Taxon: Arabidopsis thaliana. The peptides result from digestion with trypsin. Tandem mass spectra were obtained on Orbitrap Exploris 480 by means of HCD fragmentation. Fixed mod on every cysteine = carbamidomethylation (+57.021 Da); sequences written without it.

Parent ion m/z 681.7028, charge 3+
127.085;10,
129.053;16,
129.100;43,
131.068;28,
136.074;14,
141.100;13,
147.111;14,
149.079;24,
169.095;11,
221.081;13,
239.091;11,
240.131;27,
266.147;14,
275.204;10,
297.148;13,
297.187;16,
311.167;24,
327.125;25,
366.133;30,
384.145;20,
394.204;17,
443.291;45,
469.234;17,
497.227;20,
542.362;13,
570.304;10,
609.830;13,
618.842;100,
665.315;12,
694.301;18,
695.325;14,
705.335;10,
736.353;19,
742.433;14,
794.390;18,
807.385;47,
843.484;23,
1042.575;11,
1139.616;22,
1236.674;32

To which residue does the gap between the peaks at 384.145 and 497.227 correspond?
The residue mass of leucine or isoleucine (L/I) is 113.084, which matches the gap of 113.082.

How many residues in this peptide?
22 residues in total.

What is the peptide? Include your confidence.
GPGGDIPAAAPPAQTAEVPAKK
Probability correct: 0.98

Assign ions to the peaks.
mz,ion
127.085,a2
129.100,y1-H2O
141.100,internal-PA-CO
147.111,y1
169.095,internal-PA
240.131,internal-PAA
266.147,internal-APP
275.204,y2
297.187,internal-PAK
311.167,internal-PAAA
327.125,internal-PGGD
366.133,b5-H2O
384.145,b5
394.204,internal-PPAQ
443.291,y4
469.234,a6
497.227,b6
542.362,y5
609.830,y12-H2O^2
618.842,y12^2
665.315,b8
736.353,b9
742.433,y7
807.385,b10
843.484,y8
1042.575,y10
1139.616,y11
1236.674,y12